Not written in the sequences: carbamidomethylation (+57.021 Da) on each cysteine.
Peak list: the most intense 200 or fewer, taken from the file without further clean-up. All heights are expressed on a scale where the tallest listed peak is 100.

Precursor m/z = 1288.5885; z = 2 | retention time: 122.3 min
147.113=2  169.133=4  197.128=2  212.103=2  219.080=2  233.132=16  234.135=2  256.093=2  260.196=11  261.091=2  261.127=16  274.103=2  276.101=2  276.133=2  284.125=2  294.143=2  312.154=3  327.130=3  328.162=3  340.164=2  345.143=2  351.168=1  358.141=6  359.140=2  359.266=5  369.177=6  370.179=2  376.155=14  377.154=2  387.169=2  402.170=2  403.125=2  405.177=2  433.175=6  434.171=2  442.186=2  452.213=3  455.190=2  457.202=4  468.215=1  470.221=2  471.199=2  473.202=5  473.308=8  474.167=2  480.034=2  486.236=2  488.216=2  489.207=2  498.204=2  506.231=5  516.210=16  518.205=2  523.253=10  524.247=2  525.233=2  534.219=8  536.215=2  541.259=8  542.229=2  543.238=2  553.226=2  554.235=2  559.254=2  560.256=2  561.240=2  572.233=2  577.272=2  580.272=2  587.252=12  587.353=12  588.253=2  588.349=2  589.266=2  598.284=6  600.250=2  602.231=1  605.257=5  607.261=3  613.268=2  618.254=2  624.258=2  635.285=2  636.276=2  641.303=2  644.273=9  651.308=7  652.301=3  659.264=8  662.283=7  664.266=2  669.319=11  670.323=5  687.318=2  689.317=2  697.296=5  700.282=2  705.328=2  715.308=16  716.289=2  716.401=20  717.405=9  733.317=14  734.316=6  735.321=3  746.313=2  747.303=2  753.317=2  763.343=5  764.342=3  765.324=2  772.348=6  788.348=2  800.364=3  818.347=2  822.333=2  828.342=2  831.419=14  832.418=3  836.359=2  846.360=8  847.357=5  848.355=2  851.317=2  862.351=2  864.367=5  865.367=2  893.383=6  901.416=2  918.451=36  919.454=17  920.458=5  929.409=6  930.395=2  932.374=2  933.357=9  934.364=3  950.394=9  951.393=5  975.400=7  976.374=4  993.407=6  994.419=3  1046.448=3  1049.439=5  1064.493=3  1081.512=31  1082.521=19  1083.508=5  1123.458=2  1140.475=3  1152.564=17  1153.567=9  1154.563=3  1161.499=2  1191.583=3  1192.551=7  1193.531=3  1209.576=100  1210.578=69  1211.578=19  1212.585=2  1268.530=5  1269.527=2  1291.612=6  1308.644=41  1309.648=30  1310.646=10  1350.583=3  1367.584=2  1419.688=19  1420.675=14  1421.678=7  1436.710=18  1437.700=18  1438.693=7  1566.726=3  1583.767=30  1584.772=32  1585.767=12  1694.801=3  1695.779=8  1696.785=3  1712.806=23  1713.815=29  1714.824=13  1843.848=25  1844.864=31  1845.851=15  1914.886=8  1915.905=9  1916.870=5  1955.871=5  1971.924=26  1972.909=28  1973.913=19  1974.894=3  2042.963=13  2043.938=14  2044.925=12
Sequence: M(+15.99)LDGTAGAMEFQVGAYSDENNVIK (confident, 99%)
Chemical formula: C109H170N28O40S2; Intensity explained: 74%; Residues the ladder does not order: M1-L2
Marked peaks:
y1 147.113
b2-CH4SO 197.128
a2 233.132
a2+i 234.135
internal-DGT-H2O 256.093
y2 260.196
internal-ME 261.091
b2 261.127
internal-DGT 274.103
internal-FQ 276.133
b3-CH4SO 312.154
internal-NNV 328.162
internal-DGTA 345.143
b3-H2O 358.141
y3 359.266
b4-CH4SO 369.177
b4-CH4SO+i 370.179
b3 376.155
b3+i 377.154
a4 405.177
b4 433.175
internal-ENNV 457.202
b5-CH4SO 470.221
y4 473.308
a5 506.231
b5-H2O 516.210
b5 534.219
internal-MEFQ 536.215
b6-CH4SO 541.259
b6-H2O 587.252
y5 587.353
b6-H2O+i 588.253
b7-CH4SO 598.284
b6 605.257
b7-H2O 644.273
b7 662.283
b8-CH4SO 669.319
b8-CH4SO+i 670.323
a8 705.328
b8-H2O 715.308
y6 716.401
y6+i 717.405
b8 733.317
b8+i 734.316
b8+2i 735.321
b9-CH4SO 800.364
y7 831.419
y7+i 832.418
a9 836.359
b9-H2O 846.360
b9-H2O+i 847.357
b9-H2O+2i 848.355
b9 864.367
b9+i 865.367
y8-NH3 901.416
y8 918.451
y8+i 919.454
y8+2i 920.458
b10-CH4SO 929.409
b10-H2O 975.400
b10 993.407
y9-NH3 1064.493
y9 1081.512
y9+i 1082.521
b11 1140.475
y10 1152.564
y10+i 1153.567
y10+2i 1154.563
y11-H2O 1191.583
y11-NH3 1192.551
y11 1209.576
y11+i 1210.578
y11+2i 1211.578
y11+3i 1212.585
b12 1268.530
b12+i 1269.527
y12-NH3 1291.612
y12 1308.644
y12+i 1309.648
y12+2i 1310.646
b13-NH3 1350.583
b13 1367.584
y13-NH3 1419.688
y13 1436.710
y14-NH3 1566.726
y14 1583.767
y14+i 1584.772
y14+2i 1585.767
y15-H2O 1694.801
y15-NH3 1695.779
y15-NH3+i 1696.785
y15 1712.806
y15+i 1713.815
y15+2i 1714.824
y16 1843.848
y16+i 1844.864
y17 1914.886
y17+i 1915.905
y18 1971.924
y19 2042.963

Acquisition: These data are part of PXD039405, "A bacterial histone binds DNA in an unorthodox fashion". Experimental condition: organism: Bdellovibrio bacteriovorus; material: cells; extract: whole cell extract; method: Q Exactive, HCD, 120 min gradient. Cleaved with trypsin. Method used for fragmentation: HCD.